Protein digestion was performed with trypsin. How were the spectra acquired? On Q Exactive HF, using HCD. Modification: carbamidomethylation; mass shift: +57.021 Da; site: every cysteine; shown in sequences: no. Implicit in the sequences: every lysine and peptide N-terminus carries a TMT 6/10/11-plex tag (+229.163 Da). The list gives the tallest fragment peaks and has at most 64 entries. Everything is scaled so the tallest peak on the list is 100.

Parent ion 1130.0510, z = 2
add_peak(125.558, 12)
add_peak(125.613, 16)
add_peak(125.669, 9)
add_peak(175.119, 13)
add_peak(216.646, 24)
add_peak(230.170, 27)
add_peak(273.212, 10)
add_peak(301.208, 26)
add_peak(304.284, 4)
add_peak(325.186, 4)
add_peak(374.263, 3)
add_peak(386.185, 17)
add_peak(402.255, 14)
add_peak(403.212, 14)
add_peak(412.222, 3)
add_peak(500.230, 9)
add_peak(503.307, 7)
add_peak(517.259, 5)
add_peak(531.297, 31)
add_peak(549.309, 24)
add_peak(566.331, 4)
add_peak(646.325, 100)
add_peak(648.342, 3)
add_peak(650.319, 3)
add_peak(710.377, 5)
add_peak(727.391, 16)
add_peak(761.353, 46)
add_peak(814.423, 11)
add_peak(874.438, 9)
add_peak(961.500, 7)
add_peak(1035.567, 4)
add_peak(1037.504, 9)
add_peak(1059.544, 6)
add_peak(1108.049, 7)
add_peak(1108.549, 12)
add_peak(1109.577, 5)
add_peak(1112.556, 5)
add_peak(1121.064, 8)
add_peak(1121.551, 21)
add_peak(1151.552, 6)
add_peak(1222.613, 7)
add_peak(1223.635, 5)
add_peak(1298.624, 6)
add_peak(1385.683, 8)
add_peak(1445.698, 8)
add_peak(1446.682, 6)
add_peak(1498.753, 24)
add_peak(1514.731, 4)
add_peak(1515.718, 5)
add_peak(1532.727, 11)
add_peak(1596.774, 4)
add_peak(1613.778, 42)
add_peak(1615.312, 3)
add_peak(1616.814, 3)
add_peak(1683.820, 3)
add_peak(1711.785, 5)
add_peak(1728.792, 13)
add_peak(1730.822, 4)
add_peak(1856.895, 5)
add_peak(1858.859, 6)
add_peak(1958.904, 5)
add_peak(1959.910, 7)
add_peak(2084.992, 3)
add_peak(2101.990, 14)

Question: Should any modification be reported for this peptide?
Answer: Yes. Mods: deamidation on N4.

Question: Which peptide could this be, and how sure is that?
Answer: ATEN(deam)DIYNFFSPLNPMR [99%]

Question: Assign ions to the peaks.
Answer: 175.119 y(1) +R, 403.212 y(3) +PM, 517.259 y(4) +N, 727.391 y(6) +PL, 814.423 y(7) +S, 961.500 y(8) +F, 1108.549 y(9) +F, 1222.613 y(10) +N, 1385.683 y(11) +Y, 1498.753 y(12) +I, 1613.778 y(13) +D, 1728.792 y(14) +N(deam), 1958.904 y(16) +TE, 301.208 b(1) +A, 402.255 b(2) +T, 531.297 b(3) +E, 646.325 b(4) +N(deam), 761.353 b(5) +D, 874.438 b(6) +I, 1037.504 b(7) +Y, 1151.552 b(8) +N, 1298.624 b(9) +F, 1445.698 b(10) +F, 1532.727 b(11) +S, 1856.895 b(14) +PLN, 2084.992 b(16) +PM, 386.185 y(3)-NH3, 500.230 y(4)-NH3, 710.377 y(6)-NH3, 1596.774 y(13)-NH3, 1711.785 y(14)-NH3, 273.212 a(1), 374.263 a(2), 503.307 a(3), 1121.064 prec-H2O^2, 1121.551 prec-NH3^2, 325.186 PLN internal, 412.222 SPLN internal, 230.170 whole tag, 1959.910 y(16) 13C

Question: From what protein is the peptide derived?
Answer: Heterogeneous nuclear ribonucleoprotein H2 (Hnrnph2, Q6AY09), residues 300 to 316.

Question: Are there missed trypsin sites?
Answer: Count: 0.